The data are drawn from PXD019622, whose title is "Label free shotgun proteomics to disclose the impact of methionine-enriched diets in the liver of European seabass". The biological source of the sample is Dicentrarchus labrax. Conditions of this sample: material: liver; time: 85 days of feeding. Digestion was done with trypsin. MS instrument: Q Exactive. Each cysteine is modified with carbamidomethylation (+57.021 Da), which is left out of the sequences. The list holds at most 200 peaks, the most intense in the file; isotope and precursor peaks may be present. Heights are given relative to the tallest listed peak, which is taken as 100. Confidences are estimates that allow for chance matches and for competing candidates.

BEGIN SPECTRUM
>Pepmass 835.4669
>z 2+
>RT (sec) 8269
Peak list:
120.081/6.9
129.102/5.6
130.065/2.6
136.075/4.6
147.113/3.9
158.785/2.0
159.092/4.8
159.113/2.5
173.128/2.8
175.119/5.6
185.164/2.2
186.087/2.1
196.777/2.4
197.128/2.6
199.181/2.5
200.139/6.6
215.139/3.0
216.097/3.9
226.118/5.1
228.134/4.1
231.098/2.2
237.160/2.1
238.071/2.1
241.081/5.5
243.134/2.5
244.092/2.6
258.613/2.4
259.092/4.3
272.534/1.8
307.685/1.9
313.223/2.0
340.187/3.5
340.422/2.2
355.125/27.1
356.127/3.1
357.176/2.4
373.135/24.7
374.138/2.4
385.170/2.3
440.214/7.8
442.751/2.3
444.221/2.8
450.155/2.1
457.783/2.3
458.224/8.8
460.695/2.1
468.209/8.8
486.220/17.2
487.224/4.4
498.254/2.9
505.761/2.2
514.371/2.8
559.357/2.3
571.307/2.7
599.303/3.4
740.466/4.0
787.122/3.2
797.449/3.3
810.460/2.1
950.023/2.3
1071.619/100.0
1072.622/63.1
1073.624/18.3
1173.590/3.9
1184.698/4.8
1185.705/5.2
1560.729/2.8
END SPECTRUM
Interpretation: EENLIPYAPELLIR (probable, 90%)
Monoisotopic mass: 1668.9087 Da | Bonds covered: 7 of 13 | Precursor neutral mass: 1668.919 Da
Peaks accounted for:
* 1071.619 = y9
* 1072.622 = y9 13C
* 355.125 = b3-H2O
* 373.135 = b3
* 1073.624 = y9 13C2
* 486.220 = b4
* 468.209 = b4-H2O
* 458.224 = a4
* 200.139 = internal NL-CO
* 175.119 = y1
* 241.081 = b2-H2O
* 1185.705 = y10 13C
* 1184.698 = y10
* 136.075 = imm Y
* 487.224 = b4 13C
* 259.092 = b2
* 228.134 = internal NL
* 740.466 = y6
* 216.097 = internal EN-CO
* 340.187 = internal PEL
* 599.303 = b5
* 356.127 = b3-H2O 13C
* 215.139 = internal EL-CO
* 514.371 = y4
* 571.307 = a5
* 244.092 = internal EN
* 243.134 = internal EL
* 357.176 = internal ENL
* 374.138 = b3 13C
* 231.098 = a2